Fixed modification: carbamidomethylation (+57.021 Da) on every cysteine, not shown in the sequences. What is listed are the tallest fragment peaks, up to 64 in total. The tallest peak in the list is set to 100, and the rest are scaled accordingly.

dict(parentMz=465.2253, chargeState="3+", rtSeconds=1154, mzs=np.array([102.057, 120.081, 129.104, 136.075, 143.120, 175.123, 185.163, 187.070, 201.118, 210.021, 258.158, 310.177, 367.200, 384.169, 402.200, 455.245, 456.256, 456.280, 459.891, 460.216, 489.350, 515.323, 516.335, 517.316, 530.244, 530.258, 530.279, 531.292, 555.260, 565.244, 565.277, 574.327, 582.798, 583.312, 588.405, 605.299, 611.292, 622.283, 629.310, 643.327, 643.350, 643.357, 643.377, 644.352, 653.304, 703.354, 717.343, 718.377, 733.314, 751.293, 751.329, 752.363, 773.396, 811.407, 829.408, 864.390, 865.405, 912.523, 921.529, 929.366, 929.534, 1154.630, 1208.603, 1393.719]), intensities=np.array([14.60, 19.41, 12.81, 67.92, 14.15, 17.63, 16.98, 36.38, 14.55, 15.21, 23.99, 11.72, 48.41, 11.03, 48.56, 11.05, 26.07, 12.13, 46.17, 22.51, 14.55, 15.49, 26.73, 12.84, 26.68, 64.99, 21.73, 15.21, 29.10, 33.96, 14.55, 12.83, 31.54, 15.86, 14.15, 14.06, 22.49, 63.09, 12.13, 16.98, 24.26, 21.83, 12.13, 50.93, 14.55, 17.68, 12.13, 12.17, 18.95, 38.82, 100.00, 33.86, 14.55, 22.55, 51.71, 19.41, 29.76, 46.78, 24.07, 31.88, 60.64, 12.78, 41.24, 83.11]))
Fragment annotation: [(751.329, "b7"), (136.075, "immonium Y"), (530.258, "y4"), (622.283, "b6"), (829.408, "y7"), (402.200, "b4"), (367.200, "y3"), (643.350, "y5"), (811.407, "y7-H2O"), (733.314, "b7-H2O"), (102.057, "immonium E"), (129.104, "y1-H2O"), (310.177, "y2")]
Best candidate: KGESYGELYGYK
Reliability: 99%
Elemental formula: C64H92N14O21; Monoisotopic mass: 1392.6561 Da; Share of listed intensity explained: 31%; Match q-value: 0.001; Precursor neutral mass: 1392.654 Da

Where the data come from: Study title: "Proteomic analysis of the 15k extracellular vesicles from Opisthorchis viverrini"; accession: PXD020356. organism=Opisthorchis viverrini. Cleavage enzyme: trypsin. Tandem mass spectra were obtained on TripleTOF 6600.